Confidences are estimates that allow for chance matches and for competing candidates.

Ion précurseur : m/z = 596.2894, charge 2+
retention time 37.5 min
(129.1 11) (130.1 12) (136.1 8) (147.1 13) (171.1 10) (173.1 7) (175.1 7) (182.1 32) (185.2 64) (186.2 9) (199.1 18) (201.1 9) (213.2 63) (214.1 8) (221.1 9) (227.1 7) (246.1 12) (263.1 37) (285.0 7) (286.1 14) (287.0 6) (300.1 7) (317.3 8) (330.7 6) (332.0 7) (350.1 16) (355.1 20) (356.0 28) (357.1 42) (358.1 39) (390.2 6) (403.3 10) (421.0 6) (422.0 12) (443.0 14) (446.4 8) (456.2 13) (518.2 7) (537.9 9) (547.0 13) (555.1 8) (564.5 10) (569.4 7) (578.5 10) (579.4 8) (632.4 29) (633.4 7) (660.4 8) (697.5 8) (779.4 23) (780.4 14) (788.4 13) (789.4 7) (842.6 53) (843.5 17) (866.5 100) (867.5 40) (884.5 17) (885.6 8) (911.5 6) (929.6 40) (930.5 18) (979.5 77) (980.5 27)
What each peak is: 147.1 = y1, 317.3 = y3, 446.4 = y4, 632.4 = y5, 842.6 = y7, 422.0 = y7^2, 929.6 = y8, 263.1 = b2, 350.1 = b3, 129.1 = y1-H2O, 130.1 = y1-NH3, 911.5 = y8-H2O, 332.0 = b3-H2O, 246.1 = y2 or b2-NH3, 633.4 = y5 M+1, 843.5 = y7 M+1, 930.5 = y8 M+1
ID: DM(ox)SPLWEAVK
Assignment confidence: firm
Other possibilities: none in contention
Modifications: oxidation on M2
Molecular formula: C53H82N12O17S
Theoretical neutral mass: 1190.5642 Da
Share of listed intensity explained: 26%
Cleavages seen: 6 of 9
Protein match: Cysteine desulfurase IscS (iscS, B8I3D7)
Precursor neutral mass: 1190.564 Da
Order taken from the database: D1-M2, P4-L5, A8-V9

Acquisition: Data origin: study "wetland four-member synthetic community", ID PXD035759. The sample: organism: Ruminiclostridium cellulolyticum + Desulfovibrio vulgaris + Methanospirillum hungatei + Methanosaeta concilii; strain: H10 + Hildenborough + JF-1 + GP6; material: cells (quad-culture cell pellet); medium: modified VM medium with 10 g/L cellulose. The digest was prepared with trypsin. Precursors were fragmented using HCD; instrument: LTQ Orbitrap Elite. The fragment scans are low resolution (about ±0.5 m/z).